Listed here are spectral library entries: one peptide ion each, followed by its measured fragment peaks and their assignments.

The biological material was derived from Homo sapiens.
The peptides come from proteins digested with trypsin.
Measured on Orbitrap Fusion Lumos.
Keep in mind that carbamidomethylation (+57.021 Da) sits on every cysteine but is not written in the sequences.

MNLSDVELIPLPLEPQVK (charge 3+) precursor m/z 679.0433
122.548 2
128.418 2
154.201 3
161.792 2
165.110 2
169.133 4
178.282 56
180.383 3
183.149 47 int. IP-CO
201.069 3
211.144 26 int. IP
212.561 3
215.103 3 int. DV
226.118 10 int. PQ
246.090 8 b2
246.181 4 y2
267.223 3
281.472 3
325.186 7 int. PQV
329.384 3
340.187 13 int. PLE
344.145 4 int. DVE
359.175 4 b3
367.664 3
373.365 4
403.725 3
405.739 56 y7++
415.219 3 int. LSDV
421.522 4
431.177 4 int. SDVE
471.292 58 y4
479.641 3
510.808 6 y9++
526.282 3
544.261 9
561.233 6 b5
565.298 3 int. PLEPQ
582.324 6 y5-H2O
600.336 13 y5
611.287 4
643.274 4 b6-NH3
657.345 3
660.298 6 b6
664.367 5 int. PLEPQV
713.420 7 y6
754.360 5
767.432 4
772.321 12 b7-NH3
789.344 22 b7
810.472 100 y7
857.409 8
873.744 3
874.501 5
885.406 9 b8-NH3
902.429 18 b8
923.556 6 y8
1020.608 75 y9
1045.191 3
1162.645 8
1570.427 4
1923.343 4
Est. probability: 0.99

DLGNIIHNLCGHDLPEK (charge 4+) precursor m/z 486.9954
127.050 4
129.102 7 y1-H2O
130.086 9 y1-NH3
141.102 5
147.113 10 y1
155.045 4
156.102 4
166.061 2
172.072 16 int. GN
173.129 9
178.285 2
183.113 8
184.097 4
199.108 3 int. PE-CO
200.139 3
201.123 100 a2
227.103 7 int. PE
229.118 6 b2
234.124 2
240.135 5
251.151 7 int. IH
252.109 4 int. HN
257.161 3
258.145 4 a3
276.156 2 y2
285.156 11 int. LGN
353.219 3
365.194 3 int. IHN
373.209 19 y3
417.670 3
440.298 3
440.545 6 y11+++
474.213 3
478.239 3 y12+++
481.567 2
535.301 3
553.384 4
557.938 4
567.614 4
572.956 9 y15+++
573.290 15 y15+++ M+1
591.783 6 y10++
601.321 4 y5
608.274 3
616.287 10
659.418 3
660.313 17 y11++
672.829 4 b12++
697.274 2
716.855 9 y12++
721.847 3
722.348 3
738.381 2 y6
762.427 2
772.502 7
773.396 2 y13++
795.400 7 y7
810.357 3
834.333 3
947.417 8
955.434 4 y8
1060.500 2
1068.516 4 y9
1182.560 5 y10
Est. probability: 0.99

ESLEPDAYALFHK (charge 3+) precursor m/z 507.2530
120.081 35 immonium F
126.055 16
129.102 91 y1-H2O
130.086 20 y1-NH3
136.076 71 immonium Y
143.118 14
147.113 28 y1
148.098 15
148.108 18
148.126 30
148.137 17
173.128 20
175.119 12
178.282 100
181.097 12
197.129 25
199.071 12 b2-H2O
204.134 11
213.087 50
215.139 33
243.134 25
249.066 13
266.151 15
266.161 33 y2-H2O
284.124 21 int. PDA
284.161 16
284.172 34 y2
285.135 17
312.156 11 b3-H2O
324.119 16
332.194 17
395.156 26
402.982 12
419.193 16
419.225 13
431.241 26 y3
436.199 17
469.257 12 int. ALFH
491.883 11
494.335 13
498.348 19
531.275 59 y9++
531.777 63 y9++ M+1
531.881 12
544.326 21 y4
586.791 32 y10-H2O++
594.757 12
596.326 12
615.362 59 y5
643.302 12
672.465 14
699.638 11
771.534 31
778.426 29 y6
845.444 17
849.461 28 y7
851.870 11
884.619 14
961.123 11
964.489 37 y8
1020.314 11
1061.541 25 y9
1271.453 12
1305.077 11
Est. probability: 0.99

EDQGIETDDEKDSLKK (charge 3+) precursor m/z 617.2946
129.102 80 y1-H2O
143.118 14
147.113 33 y1
148.078 10
148.092 14
148.100 15
148.107 24
148.122 57
148.130 26
148.137 25
148.145 12
178.284 50
181.061 18
213.087 12
217.082 10 a2
226.155 47
227.067 34 b2-H2O
227.176 9
244.093 17
245.077 12 b2
254.150 10
284.303 10
289.917 10
294.148 10
341.182 10
355.010 9
355.125 36 b3-H2O
412.147 48 b4-H2O
453.708 10
454.218 17
462.275 13
475.325 17 y4
478.802 13
481.763 15 y8++
510.800 93
530.268 19 y9-H2O++
543.262 19
551.320 23
557.228 27
561.776 29
562.272 36
568.313 32
580.292 29
585.307 44
589.800 59 y10++
593.774 100
600.234 17
607.786 19
645.316 74 y11-H2O++
654.321 82 y11++
710.862 17 y12++
731.447 17
739.374 66 y13++
794.891 34 y14-NH3++
795.444 63
935.464 19
962.515 14 y8
1178.591 18 y10
1197.347 10
1228.944 9
1307.635 20 y11
1356.082 11
1493.184 11
1600.789 11
Est. probability: 0.99